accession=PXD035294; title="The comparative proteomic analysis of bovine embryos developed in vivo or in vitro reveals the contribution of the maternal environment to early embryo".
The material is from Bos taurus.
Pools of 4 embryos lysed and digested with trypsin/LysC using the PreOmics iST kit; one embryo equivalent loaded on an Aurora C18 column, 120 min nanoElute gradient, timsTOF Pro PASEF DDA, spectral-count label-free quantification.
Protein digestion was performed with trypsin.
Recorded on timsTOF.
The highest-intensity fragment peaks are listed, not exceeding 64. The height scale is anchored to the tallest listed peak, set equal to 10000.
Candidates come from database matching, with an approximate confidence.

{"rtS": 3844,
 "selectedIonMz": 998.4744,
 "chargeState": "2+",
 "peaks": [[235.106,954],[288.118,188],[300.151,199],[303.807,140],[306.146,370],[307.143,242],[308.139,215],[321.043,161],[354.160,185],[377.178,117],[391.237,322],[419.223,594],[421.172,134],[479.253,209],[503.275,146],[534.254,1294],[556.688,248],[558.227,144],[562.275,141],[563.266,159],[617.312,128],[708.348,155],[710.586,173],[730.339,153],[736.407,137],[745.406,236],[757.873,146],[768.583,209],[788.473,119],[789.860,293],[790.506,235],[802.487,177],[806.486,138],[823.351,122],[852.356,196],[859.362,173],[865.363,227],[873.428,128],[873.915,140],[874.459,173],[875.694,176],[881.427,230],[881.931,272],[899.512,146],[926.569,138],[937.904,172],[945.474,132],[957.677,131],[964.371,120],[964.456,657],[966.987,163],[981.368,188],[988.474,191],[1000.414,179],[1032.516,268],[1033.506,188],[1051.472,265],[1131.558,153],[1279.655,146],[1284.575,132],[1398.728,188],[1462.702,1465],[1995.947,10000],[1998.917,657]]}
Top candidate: YAAIDPSM(+15.99)VSAEELEVQK (prob. 0.99)
Share of listed intensity explained: 68%
Bonds covered: 10 of 17
Taxon: Bos taurus
Residues the ladder does not order: Y1-A2, P6-M8, E13-L14, E15-K18
Labelled peaks:
y4 503.275
y6 745.406
y7 874.459
y8 945.474
y9 1032.516
y13 1462.702
y16(2+) 881.427
b2 235.106
b3 306.146
b4 419.223
b5 534.254
b8 865.363
b9 964.456
b10 1051.472
precursor 1995.947
internal SAE 288.118
internal SM(+15.99)VS 421.172
y16(2+)+i 881.931